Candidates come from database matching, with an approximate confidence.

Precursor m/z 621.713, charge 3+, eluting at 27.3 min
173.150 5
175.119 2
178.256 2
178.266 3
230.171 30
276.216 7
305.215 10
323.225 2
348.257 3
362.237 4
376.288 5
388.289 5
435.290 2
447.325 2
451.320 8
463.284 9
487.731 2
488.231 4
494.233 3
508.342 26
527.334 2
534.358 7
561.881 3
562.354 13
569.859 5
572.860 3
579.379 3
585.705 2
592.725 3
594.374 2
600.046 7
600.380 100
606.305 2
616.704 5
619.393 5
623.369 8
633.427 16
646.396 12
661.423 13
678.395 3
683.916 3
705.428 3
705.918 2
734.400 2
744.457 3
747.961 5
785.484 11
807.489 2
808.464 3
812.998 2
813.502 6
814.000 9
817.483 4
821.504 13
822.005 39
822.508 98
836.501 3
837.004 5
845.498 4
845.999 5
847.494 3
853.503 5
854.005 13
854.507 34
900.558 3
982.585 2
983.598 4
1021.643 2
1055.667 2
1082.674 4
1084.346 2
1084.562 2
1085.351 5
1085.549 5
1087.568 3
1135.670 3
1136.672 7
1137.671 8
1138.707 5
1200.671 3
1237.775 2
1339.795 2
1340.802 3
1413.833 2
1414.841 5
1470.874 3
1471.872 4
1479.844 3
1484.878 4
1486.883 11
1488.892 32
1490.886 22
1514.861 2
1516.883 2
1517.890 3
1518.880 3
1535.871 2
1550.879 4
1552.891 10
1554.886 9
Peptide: (tmtpro)-GTVVM(ox)K(tmtpro)DGK(tmtpro) [strong, 90%]
Matched intensity: 29% | Cleavages seen: 8 of 8 | Taxon: Mus musculus
Fragment matches: 600.380 = precursor-CH4SO(3+), 508.342 = y(2), 633.427 = a(4), 661.423 = b(4), 562.354 = b(3), 305.215 = cleaved tag, 463.284 = b(2), 623.369 = y(3), 451.320 = y(1), 534.358 = a(3), 1138.707 = y(5)-CH4SO, 1484.878 = y(8)-NH3, 362.237 = b(1), 678.395 = b(7)(2+), 744.457 = b(5)-CH4SO, 808.464 = b(5), 435.290 = a(2), 1055.667 = y(4), 1237.775 = y(6)-CH4SO

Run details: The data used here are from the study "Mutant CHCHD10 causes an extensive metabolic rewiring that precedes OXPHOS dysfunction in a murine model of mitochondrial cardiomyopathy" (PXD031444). The sample under study is from Mus musculus. Experimental condition: material: heart. Cleaved with trypsin. Instrument: Orbitrap Fusion Lumos, HCD.